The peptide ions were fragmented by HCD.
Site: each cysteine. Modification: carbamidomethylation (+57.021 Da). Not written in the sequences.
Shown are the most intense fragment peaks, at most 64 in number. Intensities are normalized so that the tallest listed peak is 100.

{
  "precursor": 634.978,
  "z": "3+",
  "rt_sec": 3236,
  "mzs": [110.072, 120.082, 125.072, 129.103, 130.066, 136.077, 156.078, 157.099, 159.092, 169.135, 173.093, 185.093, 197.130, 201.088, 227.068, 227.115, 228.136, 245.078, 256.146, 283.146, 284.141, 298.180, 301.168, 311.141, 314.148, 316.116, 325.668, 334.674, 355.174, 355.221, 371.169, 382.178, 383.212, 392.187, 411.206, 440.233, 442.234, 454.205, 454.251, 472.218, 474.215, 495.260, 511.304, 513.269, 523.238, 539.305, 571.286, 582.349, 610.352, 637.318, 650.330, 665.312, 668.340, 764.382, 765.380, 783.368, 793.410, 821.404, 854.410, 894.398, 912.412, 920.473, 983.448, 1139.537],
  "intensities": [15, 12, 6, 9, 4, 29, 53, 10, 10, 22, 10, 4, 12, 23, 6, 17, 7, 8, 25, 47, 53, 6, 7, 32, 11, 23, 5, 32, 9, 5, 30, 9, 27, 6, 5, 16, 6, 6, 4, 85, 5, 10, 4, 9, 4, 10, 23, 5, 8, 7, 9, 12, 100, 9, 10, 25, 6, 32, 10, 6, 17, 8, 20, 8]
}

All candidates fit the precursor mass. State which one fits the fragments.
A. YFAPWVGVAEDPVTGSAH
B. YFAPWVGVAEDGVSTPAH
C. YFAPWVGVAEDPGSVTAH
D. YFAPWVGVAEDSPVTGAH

Answer A: YFAPWVGVAEDPVTGSAH.

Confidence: almost certain
Peak labels: 668.340 = y7 | 472.218 = y5 | 284.141 = PW internal | 156.078 = y1 | 283.146 = a2 | 334.674 = y7^2+ | 821.404 = b7 | 311.141 = b2 | 371.169 = y4 | 136.077 = immonium Y | 383.212 = PWV internal | 256.146 = PW-28 internal | 783.368 = y8 | 571.286 = y6 | 316.116 = AED internal | 201.088 = AE internal | 169.135 = PV-28 internal | 983.448 = y10 | 912.412 = y9 | 227.115 = y2 | 440.233 = PWVG internal | 110.072 = immonium H | 120.082 = immonium F | 197.130 = PV internal | 665.312 = b5 | 314.148 = y3 | 159.092 = immonium W | 157.099 = VG internal | 173.093 = AE-28 internal | 539.305 = PWVGV internal | 382.178 = b3 | 764.382 = b6 | 129.103 = VG-28 internal | 513.269 = PVTGSA internal | 650.330 = y7-18 | 1139.537 = y12 | 920.473 = b8 | 245.078 = ED internal | 637.318 = a5 | 228.136 = GVA internal | 298.180 = PVT internal | 793.410 = a7 | 227.068 = ED-18 internal | 442.234 = PVTGS internal | 454.205 = y5-18 | 894.398 = y9-18 | 392.187 = y8^2+ | 325.668 = y7-18^2+ | 454.251 = APWV internal